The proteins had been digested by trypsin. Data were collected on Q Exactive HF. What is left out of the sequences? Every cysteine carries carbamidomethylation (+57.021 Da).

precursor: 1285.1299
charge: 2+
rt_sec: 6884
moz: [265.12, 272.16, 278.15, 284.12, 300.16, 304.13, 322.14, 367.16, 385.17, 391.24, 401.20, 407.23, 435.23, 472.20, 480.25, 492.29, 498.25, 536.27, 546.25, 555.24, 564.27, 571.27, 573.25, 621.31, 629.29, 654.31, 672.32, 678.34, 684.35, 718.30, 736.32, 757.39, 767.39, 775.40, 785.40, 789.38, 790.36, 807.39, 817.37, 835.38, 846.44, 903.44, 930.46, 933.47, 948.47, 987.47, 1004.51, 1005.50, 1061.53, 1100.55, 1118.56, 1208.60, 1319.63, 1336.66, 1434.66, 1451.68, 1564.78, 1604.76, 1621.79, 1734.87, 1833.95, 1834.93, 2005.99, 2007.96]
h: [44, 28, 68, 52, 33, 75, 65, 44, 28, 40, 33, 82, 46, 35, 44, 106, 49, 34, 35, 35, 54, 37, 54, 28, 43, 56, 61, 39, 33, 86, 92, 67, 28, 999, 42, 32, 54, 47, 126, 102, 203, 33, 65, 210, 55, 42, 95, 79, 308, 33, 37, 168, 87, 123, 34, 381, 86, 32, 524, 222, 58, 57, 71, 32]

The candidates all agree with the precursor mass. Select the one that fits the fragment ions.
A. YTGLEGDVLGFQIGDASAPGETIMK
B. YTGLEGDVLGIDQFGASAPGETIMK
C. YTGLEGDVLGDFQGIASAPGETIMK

B.

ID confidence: very high
Explained peaks:
- 775.40: y7
- 1621.79: y16
- 1451.68: y14
- 1061.53: y11
- 1734.87: y17
- 933.47: y9
- 846.44: y8
- 1208.60: y12
- 817.37: b8-18
- 1336.66: y13
- 492.29: y4
- 835.38: b8
- 1004.51: y10
- 736.32: b7
- 1319.63: y13-17
- 1564.78: y15
- 718.30: b7-18
- 407.23: a4
- 1005.50: b10
- 304.13: b3-18
- 2005.99: y20
- 278.15: y2
- 757.39: y7-18
- 322.14: b3
- 930.46: b9-18
- 1833.95: y18
- 948.47: b9
- 564.27: b5
- 284.12: int. PGE
- 498.25: int. PGETI
- 807.39: a8
- 435.23: b4
- 265.12: b2
- 987.47: b10-18
- 391.24: y3
- 678.34: y6
- 1118.56: b11
- 546.25: b5-18
- 1434.66: y14-17
- 536.27: a5
- 401.20: int. TGLE
- 1100.55: b11-18
- 300.16: int. GLE
- 1604.76: y16-17
- 272.16: int. TGL
- 385.17: int. PGET